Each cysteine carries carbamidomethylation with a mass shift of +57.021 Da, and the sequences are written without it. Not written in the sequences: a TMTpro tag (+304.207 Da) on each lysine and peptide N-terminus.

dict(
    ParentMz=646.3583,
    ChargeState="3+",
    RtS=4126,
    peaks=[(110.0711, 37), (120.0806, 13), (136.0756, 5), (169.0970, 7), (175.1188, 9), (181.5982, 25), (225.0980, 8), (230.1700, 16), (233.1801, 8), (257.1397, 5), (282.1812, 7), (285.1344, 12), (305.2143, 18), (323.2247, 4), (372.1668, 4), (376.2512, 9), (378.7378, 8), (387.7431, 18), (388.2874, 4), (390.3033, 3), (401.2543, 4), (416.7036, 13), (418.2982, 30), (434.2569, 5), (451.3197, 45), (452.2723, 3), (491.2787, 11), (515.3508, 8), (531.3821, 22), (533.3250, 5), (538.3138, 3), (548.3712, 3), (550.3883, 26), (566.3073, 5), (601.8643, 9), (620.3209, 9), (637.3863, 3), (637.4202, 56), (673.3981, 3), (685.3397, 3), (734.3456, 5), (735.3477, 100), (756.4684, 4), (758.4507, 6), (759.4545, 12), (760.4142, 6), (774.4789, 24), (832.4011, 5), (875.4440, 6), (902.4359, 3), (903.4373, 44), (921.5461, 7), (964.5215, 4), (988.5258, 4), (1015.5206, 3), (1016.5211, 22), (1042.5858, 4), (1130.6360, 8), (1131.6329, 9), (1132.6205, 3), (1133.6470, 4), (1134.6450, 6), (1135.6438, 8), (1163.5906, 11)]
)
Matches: {"ADEDPALFHSVK": "99%"}
Modifications: only the fixed ones
Formula: C75[13C]14H139N17[15N]4O26
Theoretical neutral mass: 1936.0551 Da
Bond coverage: 11 of 11
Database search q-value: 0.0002
Observed mass: 1936.053 Da
Order not shown by the fragments: none
Peak annotations: y1 (451.3197), y2 (550.3883), y3 (637.4202), y4 (774.4789), y4++ (387.7431), y5 (921.5461), y8++ (601.8643), b1 (376.2512), b2 (491.2787), b3 (620.3209), b4 (735.3477), b5 (832.4011), b6 (903.4373), b7 (1016.5211), b8 (1163.5906), y4-H2O (756.4684), y4-H2O++ (378.7378), y5-H2O++ (452.2723), b10-H2O++ (685.3397), a6 (875.4440), a7 (988.5258), internal-PA (169.0970), internal-HS (225.0980), internal-FH-CO (257.1397), internal-PAL (282.1812), internal-FH (285.1344), internal-FHS (372.1668), internal-PALFH (566.3073), immonium H (110.0711), immonium F (120.0806), cleaved tag (305.2143)

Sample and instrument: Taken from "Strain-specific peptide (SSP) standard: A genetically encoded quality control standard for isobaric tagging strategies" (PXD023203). Organism(s): Mus musculus. Sample details: material: liver; mixed channels: liver from 8 mouse strains (129S1/SvImJ, A/J, C57BL/6J, CAST/EiJ, NOD/ShiLtJ, NZO/HlLtJ, PWK/PhJ, WSB/EiJ). Proteins were proteolysed with trypsin. Recorded with HCD fragmentation (instrument: Orbitrap Eclipse).